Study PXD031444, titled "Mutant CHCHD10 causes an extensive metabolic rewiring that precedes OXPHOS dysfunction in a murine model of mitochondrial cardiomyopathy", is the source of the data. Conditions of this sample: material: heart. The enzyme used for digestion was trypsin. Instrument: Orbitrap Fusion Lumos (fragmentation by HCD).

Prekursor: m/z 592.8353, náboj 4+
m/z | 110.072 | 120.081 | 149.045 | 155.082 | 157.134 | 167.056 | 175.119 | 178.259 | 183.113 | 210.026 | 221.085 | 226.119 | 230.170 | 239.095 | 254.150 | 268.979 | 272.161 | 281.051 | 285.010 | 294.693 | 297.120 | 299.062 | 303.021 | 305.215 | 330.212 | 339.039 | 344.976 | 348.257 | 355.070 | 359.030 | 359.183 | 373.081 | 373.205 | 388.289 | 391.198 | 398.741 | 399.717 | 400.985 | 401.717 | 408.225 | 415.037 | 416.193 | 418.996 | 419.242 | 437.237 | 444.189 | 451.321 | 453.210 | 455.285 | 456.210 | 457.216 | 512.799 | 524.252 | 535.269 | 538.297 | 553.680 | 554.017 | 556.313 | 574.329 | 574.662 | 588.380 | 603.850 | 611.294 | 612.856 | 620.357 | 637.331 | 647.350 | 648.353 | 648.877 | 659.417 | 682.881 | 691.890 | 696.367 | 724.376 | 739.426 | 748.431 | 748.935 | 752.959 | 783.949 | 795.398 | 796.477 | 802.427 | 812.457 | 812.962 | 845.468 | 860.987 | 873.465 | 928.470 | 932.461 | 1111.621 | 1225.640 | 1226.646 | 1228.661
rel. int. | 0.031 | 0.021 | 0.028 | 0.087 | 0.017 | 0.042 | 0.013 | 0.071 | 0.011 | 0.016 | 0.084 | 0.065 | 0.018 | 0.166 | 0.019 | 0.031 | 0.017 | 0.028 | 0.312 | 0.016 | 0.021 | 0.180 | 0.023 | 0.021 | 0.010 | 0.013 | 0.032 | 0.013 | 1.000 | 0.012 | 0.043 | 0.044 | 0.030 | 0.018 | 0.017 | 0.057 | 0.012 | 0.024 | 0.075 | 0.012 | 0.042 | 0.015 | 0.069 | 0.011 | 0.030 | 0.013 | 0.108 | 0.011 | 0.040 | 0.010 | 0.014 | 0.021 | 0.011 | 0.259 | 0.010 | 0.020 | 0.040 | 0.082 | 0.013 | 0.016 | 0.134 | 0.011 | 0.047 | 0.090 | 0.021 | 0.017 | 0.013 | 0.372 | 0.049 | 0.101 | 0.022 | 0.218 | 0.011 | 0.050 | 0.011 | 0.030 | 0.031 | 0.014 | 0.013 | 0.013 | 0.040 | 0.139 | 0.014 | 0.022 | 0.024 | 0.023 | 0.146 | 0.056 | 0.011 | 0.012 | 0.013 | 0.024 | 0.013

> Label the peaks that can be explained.
y1 +K(+304.21) at 451.321; y2 +H at 588.380; y2^2 at 294.693; y3 +A at 659.417; y3^2 at 330.212; y4 +H at 796.477; y4^2 at 398.741; y5^2 +L at 455.285; y6^2 +D at 512.799; y7 +S at 1111.621; y7^2 at 556.313; y8^2 +L at 612.856; y10^2 +SA at 691.890; y11^2 +L at 748.431; y12^2 +A at 783.949; y13^2 +G at 812.457; y14^2 +P at 860.987; y14^3 at 574.329; b2 +(+304.21)-DD at 535.269; b3 +L at 648.353; b5 +PG at 802.427; b6 +A at 873.465; y8-H2O^2 at 603.850; y10-H2O^2 at 682.881; y11-H2O^2 at 739.426; a3 at 620.357; a6 at 845.468; int. PGA at 226.119; int. ALS-H2O at 254.150; int. ALS at 272.161; int. SDLH at 453.210; imm. H at 110.072; intact tag at 305.215; y14^3 M+1 at 574.662; y11^2 M+1 at 748.935; y13^2 M+1 at 812.962

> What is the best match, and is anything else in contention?
- (+304.21)-DDLPGALSALSDLHAHK(+304.21) (prob. 99%)

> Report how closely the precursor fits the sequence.
The error is +3.3 ppm relative to the theoretical m/z of 592.8334.